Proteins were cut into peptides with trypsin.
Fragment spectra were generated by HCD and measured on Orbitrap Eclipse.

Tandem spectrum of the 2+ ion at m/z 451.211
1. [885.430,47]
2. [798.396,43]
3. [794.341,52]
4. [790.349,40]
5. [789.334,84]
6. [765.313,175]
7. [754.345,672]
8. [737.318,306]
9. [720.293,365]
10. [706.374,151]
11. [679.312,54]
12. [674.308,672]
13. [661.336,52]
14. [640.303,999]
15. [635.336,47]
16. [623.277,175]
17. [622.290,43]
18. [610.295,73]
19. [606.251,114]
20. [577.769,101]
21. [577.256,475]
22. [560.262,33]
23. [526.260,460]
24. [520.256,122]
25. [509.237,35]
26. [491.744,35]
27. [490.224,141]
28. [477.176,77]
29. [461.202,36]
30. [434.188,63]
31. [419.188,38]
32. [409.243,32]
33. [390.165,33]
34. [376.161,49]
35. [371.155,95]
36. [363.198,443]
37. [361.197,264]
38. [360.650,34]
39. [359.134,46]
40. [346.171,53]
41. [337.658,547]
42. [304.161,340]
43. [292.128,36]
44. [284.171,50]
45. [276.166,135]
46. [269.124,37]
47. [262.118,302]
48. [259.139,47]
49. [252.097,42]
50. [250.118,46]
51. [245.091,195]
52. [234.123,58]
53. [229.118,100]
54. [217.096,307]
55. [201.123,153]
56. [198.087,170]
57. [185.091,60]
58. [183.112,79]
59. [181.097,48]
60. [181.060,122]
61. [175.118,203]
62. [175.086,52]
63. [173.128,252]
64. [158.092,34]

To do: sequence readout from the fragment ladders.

Precursor: m/z 451.211; charge: 2+; neutral mass: 900.407 Da.

From a start of water plus a proton (19.018), the y ions read from the C-terminal end:
y1 175.118: +156.100 = R
y2 276.166: +101.048 = T
y3 363.198: +87.032 = S
y4 526.260: +163.062 = Y
y5 640.303: +114.043 = N
y6 754.345: +114.042 = N
Remainder from the last y ion to MH+: 147.07 = F

For the b series, read from the N-terminus and start from a proton (1.007):
b2 262.118: +261.111 = maybe F + N; order not shown
b3 376.161: +114.043 = N

Spectrum assigned to FNNYSTR (calc. 900.409 Da).

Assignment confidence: 99%
Annotation: 158.09 is y1-NH3; 175.12 is y1; 234.12 is a2; 245.09 is b2-NH3; 259.14 is y2-NH3; 262.12 is b2; 276.17 is y2; 346.17 is y3-NH3; 359.13 is b3-NH3; 363.20 is y3; 376.16 is b3; 509.24 is y4-NH3; 526.26 is y4; 622.29 is y5-H2O; 623.28 is y5-NH3; 640.30 is y5; 737.32 is y6-NH3; 754.35 is y6
Likely co-fragmented peptide: IDPSADER [z=2] - 229.12 is b2; 304.16 is y2; 419.19 is y3; 490.22 is y4; 577.26 is y5; 674.31 is y6; 789.33 is y7